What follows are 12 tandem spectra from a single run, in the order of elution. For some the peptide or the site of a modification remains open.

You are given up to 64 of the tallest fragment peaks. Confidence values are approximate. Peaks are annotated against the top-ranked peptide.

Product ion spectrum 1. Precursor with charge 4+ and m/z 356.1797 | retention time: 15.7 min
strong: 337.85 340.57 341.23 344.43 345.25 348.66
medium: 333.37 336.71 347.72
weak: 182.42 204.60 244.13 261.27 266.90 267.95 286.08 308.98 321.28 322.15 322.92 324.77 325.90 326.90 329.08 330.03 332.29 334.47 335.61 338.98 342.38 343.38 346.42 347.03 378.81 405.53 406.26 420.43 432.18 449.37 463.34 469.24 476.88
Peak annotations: none
Leading candidate: unidentified
Neutral mass: 1420.690 Da

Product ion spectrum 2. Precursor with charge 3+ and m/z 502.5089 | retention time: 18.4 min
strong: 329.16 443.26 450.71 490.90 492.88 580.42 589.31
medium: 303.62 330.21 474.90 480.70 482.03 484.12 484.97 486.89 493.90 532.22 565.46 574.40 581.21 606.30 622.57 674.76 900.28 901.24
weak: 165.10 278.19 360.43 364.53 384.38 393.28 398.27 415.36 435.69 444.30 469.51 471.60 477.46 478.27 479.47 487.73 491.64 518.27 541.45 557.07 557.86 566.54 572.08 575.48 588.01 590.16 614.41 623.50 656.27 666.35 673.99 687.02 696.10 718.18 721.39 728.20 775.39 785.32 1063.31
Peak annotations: 329.16 y3+; 589.31 b11++; 580.42 b11-H2O++; 443.26 y4+; 450.71 b9++; 532.22 b10++; 900.28 b9+; 484.97 b5+; 606.30 y5+; 901.24 b9+ isotope; 303.62 y5++; 444.30 y4+ isotope; 165.10 y3++; 393.28 b8++; 721.39 y6+; 728.20 b7+; 785.32 b8+; 1063.31 b10+
Leading candidate: ASGSENEGDYNPGR with an iron(III) ion in place of three protons (+52.911 Da); the site is not settled - 90%
Species: Homo sapiens; Neutral mass: 1504.505 Da

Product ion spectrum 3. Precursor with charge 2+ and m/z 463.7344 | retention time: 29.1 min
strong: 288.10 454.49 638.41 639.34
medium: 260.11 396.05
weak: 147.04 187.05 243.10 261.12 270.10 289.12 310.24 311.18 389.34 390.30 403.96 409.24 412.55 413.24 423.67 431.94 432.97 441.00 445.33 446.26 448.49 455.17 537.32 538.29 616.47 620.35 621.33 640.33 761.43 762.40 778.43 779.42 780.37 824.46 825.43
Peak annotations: 454.49 precursor-H2O++; 638.41 y5+; 288.10 b2+; 260.11 a2+; 310.24 y2+; 779.42 b6+; 389.34 b3+; 780.37 b6+ isotope
Leading candidate: TWTQVYK with an M+1 precursor - 70%; else TWTQ(+0.98)VYK - 20%
Species: Homo sapiens; Neutral mass: 925.454 Da (M+1 peak)

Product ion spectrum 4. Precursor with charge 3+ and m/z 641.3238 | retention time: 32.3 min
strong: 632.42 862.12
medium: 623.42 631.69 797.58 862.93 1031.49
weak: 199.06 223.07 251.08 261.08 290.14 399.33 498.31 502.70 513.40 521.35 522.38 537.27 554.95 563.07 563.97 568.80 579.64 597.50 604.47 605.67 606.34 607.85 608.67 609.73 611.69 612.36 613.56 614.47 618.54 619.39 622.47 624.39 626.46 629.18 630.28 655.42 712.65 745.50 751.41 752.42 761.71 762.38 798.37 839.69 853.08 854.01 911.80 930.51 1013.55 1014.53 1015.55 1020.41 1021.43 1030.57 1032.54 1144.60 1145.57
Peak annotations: 862.12 y16++; 797.58 y15++; 712.65 y13++; 761.71 y14++; 853.08 y16-H2O++; 612.36 b6+; 199.06 b2+
Leading candidate: VVEAVNSDSDSEFGIPKK with an M+1 precursor - 85%
Modified residues: none; Elemental formula: C83H133N21O31; Species: Homo sapiens; Neutral mass: 1920.950 Da (M+1 peak)

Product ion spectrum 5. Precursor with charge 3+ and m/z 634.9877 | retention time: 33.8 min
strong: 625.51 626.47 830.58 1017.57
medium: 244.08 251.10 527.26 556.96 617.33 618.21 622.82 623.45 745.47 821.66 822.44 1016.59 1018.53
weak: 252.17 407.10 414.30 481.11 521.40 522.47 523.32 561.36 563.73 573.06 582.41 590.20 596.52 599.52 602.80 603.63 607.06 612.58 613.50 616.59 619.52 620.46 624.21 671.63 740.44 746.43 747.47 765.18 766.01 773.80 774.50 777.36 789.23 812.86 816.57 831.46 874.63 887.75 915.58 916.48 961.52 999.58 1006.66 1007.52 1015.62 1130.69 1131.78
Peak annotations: 830.58 b16++; 244.08 y2+; 527.26 b5+; 745.47 b14++; 582.41 y11++; 773.80 b15++; 561.36 y5+; 777.36 y7+; 563.73 b11++; 740.44 b7+; 481.11 y9++; 961.52 y9+
Leading candidate: KVVEAVNSDSD(-18.01)SEFGIPK - 55%; else KVVEAVNSDS(-18.01)DSEFGIPK - 15%; else KVVEAVNSD(-18.01)SDSEFGIPK - 5%
Neutral mass: 1901.941 Da

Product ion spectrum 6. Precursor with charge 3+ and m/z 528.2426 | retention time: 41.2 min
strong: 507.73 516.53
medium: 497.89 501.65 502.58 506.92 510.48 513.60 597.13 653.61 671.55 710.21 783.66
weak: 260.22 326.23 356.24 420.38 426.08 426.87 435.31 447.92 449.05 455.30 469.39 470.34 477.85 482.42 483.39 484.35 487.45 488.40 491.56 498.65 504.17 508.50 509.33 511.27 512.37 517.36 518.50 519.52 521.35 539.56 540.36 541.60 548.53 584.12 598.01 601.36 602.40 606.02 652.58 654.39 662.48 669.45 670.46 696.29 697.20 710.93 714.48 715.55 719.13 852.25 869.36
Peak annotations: none
Leading candidate: unidentified
Neutral mass: 1581.706 Da

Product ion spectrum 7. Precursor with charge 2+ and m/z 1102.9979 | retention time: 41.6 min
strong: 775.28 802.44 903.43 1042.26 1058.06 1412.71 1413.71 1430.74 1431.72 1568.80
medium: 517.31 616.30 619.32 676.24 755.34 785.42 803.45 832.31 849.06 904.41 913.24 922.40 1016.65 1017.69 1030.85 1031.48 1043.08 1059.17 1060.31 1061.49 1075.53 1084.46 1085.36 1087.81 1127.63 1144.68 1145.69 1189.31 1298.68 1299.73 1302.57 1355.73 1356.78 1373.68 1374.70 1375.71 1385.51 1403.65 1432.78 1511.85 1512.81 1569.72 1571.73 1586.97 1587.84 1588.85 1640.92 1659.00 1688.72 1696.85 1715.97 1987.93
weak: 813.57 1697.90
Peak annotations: none
Leading candidate: no reliable match
Neutral mass: 2203.981 Da

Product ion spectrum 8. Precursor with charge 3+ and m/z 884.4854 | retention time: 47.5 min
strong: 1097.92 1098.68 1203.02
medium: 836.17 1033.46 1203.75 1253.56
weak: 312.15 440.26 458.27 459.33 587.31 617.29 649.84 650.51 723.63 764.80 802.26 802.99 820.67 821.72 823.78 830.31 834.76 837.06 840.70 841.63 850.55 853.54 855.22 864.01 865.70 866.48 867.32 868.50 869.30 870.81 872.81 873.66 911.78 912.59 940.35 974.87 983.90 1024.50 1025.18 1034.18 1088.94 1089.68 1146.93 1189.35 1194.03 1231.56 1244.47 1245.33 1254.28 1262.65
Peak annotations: 1097.92 b19++; 1203.02 b21++; 1033.46 b18++; 1253.56 b22++ or y22-H2O++; 458.27 y4+; 1244.47 b22-H2O++; 911.78 b15++; 830.31 y8+; 440.26 y4-H2O+; 940.35 b16++; 855.22 b14++; 983.90 b17++; 459.33 y4+ isotope
Leading candidate: KTQLEHILLRPDTYIGSVEPLTQ - 99%
Modified residues: none; Elemental formula: C119H195N31O37; Precursor mass error: +0.5 ppm; Species: Homo sapiens; Neutral mass: 2650.434 Da; Cleavage: one end was not made by the enzyme

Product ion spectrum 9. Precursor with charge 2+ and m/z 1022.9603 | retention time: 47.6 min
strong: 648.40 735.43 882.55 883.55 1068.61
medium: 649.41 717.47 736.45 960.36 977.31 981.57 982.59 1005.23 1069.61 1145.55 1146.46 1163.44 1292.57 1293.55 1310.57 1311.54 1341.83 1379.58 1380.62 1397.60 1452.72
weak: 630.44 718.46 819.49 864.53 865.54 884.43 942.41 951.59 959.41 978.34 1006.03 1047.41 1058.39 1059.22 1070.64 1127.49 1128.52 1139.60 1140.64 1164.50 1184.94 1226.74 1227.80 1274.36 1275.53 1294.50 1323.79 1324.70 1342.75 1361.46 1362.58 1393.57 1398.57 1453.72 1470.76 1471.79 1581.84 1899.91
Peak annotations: 882.55 y8+; 735.43 y7+; 648.40 y6+; 883.55 y8+ isotope; 1068.61 y10+; 981.57 y9+; 736.45 y7+ isotope; 1310.57 b12+; 1069.61 y10+ isotope; 1163.44 b11+; 1397.60 b13+; 649.41 y6+ isotope; 1145.55 b11-H2O+; 977.31 b9+; 1293.55 b12-NH3+; 960.36 b9-NH3+; 1292.57 b12-H2O+; 1379.58 b13-H2O+; 717.47 y7-H2O+; 1452.72 y14-H2O+; 982.59 y9+ isotope; 1380.62 b13-H2O+ isotope; 1341.83 y13+; 1311.54 b12+ isotope; 1226.74 y12+; 630.44 y6-H2O+; 1139.60 y11+; 1398.57 b13+ isotope; 1164.50 b11+ isotope; 978.34 b9+ isotope; 1342.75 y13+ isotope; 1323.79 y13-H2O+; 864.53 y8-H2O+; 1470.76 y14+; 959.41 b9-H2O+; 1140.64 y11+ isotope; 1227.80 y12+ isotope; 1294.50 b12-NH3+ isotope; 819.49 b7+; 1047.41 b10-NH3+; 1581.84 y15+
Leading candidate: FDSNE(-18.01)EDSASVFSPSFGLK - 35%; else FD(-18.01)SNEEDSASVFSPSFGLK - 25%; else FDS(-18.01)NEEDSASVFSPSFGLK - 15%; else FDSNEE(-18.01)DSASVFSPSFGLK - 5%
Species: Homo sapiens; Neutral mass: 2043.906 Da

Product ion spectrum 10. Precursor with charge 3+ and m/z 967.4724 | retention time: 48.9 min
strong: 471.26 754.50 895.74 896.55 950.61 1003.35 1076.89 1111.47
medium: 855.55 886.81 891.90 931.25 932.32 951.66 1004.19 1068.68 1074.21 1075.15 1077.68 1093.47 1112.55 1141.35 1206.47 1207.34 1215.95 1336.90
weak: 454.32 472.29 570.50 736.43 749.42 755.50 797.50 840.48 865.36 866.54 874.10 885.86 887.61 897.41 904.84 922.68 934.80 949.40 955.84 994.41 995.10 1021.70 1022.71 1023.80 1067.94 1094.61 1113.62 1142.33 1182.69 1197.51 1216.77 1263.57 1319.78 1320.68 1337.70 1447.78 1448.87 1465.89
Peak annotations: 895.74 y18++; 471.26 y4+; 754.50 y7+; 950.61 y9+; 1076.89 y22++; 1111.47 b10+; 1003.35 y21++; 931.25 y19++; 1141.35 y23++; 1112.55 b10+ isotope; 951.66 y9+ isotope; 1215.95 b24++; 1093.47 b10-H2O+; 1074.21 b21++; 1336.90 y26++ or y13+; 1094.61 b10-H2O+ isotope; 749.42 b6+; 797.50 y16++; 736.43 y7-H2O+; 1447.78 y15-NH3+; 1319.78 y13-NH3+; 472.29 y4+ isotope; 755.50 y7+ isotope; 454.32 y4-NH3+; 570.50 y5+; 1021.70 y10+; 1448.87 y15-NH3+ isotope
Leading candidate: VEFDEEFSGAPVEGAGEEALT(-18.01)PSVPINK - 20%; else VEFDEEFSGAPVEGAGE(-18.01)EALTPSVPINK - 5%
Neutral mass: 2899.395 Da

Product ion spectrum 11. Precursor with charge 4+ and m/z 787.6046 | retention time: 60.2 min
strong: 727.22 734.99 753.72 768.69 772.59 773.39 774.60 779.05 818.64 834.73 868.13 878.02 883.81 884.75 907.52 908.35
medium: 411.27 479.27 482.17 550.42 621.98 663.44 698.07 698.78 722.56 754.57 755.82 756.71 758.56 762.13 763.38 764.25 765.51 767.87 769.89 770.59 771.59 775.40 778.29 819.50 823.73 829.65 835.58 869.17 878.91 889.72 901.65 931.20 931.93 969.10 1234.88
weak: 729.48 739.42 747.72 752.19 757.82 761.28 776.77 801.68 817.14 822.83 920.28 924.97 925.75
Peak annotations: none
Leading candidate: unidentified
Neutral mass: 3146.389 Da

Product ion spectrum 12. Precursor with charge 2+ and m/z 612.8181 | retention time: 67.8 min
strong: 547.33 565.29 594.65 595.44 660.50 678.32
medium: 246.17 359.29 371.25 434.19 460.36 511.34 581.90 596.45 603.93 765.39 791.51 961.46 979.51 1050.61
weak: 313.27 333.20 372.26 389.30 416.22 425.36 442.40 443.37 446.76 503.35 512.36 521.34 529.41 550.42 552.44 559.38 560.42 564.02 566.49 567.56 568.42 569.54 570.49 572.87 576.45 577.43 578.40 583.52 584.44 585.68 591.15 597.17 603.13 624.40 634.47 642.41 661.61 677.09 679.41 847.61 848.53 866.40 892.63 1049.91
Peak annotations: 547.33 y5+; 678.32 b6+; 460.36 y4+; 961.46 b9-H2O+; 765.39 b7+; 979.51 b9+; 603.93 precursor-H2O++; 1050.61 b10+; 246.17 y2+; 359.29 y3+; 848.53 b8-H2O+; 866.40 b8+; 529.41 y5-H2O+; 443.37 y4-NH3+; 679.41 b6+ isotope
Leading candidate: TM(+15.99)TQLSSTLAR - 90%
Modified residues: oxidation on M2; Elemental formula: C49H89N15O19S; Precursor mass error: +3.0 ppm; Species: Homo sapiens; Neutral mass: 1223.622 Da

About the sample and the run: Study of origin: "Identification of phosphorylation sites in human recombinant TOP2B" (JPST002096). The origin of the sample is Homo sapiens. The proteins were cleaved with trypsin. Fragment ions were generated by CID. Fragment m/z values are accurate only to about 0.5.